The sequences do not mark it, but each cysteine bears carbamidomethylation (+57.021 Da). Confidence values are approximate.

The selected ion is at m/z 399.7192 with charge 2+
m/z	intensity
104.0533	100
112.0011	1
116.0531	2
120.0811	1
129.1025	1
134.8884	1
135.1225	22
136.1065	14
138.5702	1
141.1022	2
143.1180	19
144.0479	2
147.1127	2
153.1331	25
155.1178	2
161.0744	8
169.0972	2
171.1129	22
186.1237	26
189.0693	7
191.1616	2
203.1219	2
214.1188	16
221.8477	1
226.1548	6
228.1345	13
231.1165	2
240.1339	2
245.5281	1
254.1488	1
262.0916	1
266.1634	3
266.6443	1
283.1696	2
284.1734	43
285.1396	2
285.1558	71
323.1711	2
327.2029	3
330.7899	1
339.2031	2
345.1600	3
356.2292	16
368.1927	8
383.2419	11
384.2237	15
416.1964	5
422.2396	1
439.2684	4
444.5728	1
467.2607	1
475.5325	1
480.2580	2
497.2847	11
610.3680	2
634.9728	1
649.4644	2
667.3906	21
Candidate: MGINVMK(+6)
ID confidence: 99%
Modified residues: a heavy SILAC label on K7
Theoretical neutral mass: 797.4235 Da
Precursor mass error: +0.4 ppm
Share of listed intensity explained: 85%
Protein match: Fatty acid-binding protein, intestinal (Fabp2, P55050)
Position in protein: 22-28
Organism: Mus musculus
Labelled peaks: 104.0533 (imm(M)) | 135.1225 (y(1)-18) | 136.1065 (y(1)-17) | 143.1180 (int. GI-28) | 153.1331 (y(1)) | 161.0744 (a(2)) | 171.1129 (int. GI) | 186.1237 (int. NV-28) | 189.0693 (b(2)) | 203.1219 (int. VM-28) | 214.1188 (int. NV) | 228.1345 (int. IN) | 231.1165 (int. VM) | 266.1634 (y(2)-18) | 284.1734 (y(2)) | 285.1558 (int. GIN) | 327.2029 (int. INV) | 345.1600 (int. NVM) | 383.2419 (y(3)) | 384.2237 (int. GINV) | 416.1964 (b(4)) | 480.2580 (y(4)-17) | 497.2847 (y(4)) | 610.3680 (y(5)) | 667.3906 (y(6))

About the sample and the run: The sample is from Mus musculus. Experimental condition: treatment: germ-free. The protease used was trypsin. For these spectra the fragmentation method was HCD.